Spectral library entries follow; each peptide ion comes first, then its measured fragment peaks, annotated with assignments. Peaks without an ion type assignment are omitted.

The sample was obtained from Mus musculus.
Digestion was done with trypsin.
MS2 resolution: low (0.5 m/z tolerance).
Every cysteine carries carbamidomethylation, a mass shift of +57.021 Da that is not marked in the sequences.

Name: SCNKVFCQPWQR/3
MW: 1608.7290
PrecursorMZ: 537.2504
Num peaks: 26
159.00 54 Imm-W
175.13 150 y1
220.12 61 a2
248.09 186 b2
293.66 134 y4++
303.18 129 y2
473.17 59 b4-NH3
489.23 284 y3
569.36 76 y4-NH3
571.22 69 b5-H2O
572.20 72 b5-NH3
586.30 999 y4
587.30 401 y4 M+1
589.27 169 b5
590.14 50 b5 M+1
696.30 34 y5-H2O
697.33 129 y5-NH3
714.34 80 y5
719.26 35 b6-NH3
736.33 88 b6
737.33 48 b6 M+1
874.51 87 y6
1004.41 57 y7-NH3
1021.45 160 y7
1022.46 60 y7 M+1
1120.62 67 y8
Reliability: 99%

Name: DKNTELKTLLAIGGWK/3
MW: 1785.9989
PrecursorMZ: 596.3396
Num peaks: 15
147.15 436 y1
159.02 426 Imm-W
244.04 231 b2
341.14 276 b3-NH3
447.17 773 y4
558.16 168 y15+++
560.29 876 y5
561.16 201 y5 M+1
631.22 999 y6
701.47 253 b6
744.40 655 y7
772.65 600 y14++
829.48 181 b7
857.37 253 y8
958.71 189 y9
Reliability: 99%

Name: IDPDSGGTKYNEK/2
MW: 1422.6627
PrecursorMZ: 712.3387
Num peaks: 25
129.16 214 y1-H2O
135.96 97 Imm-Y
147.05 88 y1
201.10 128 a2
229.05 216 b2
276.14 59 y2
309.09 207 b3-NH3
492.24 265 y9++
549.68 186 y10++
553.32 62 y4
589.21 341 y11-H2O++
598.57 999 y11++
655.88 56 y12++
681.35 85 y5
703.35 102 prec-H2O++
896.41 128 y8
897.38 62 y8 M+1
983.50 206 y9
984.51 72 y9 M+1
1080.45 83 y10-H2O
1081.48 87 y10-NH3
1098.48 390 y10
1099.55 184 y10 M+1
1195.42 126 y11
1196.46 90 y11 M+1
Reliability: 99%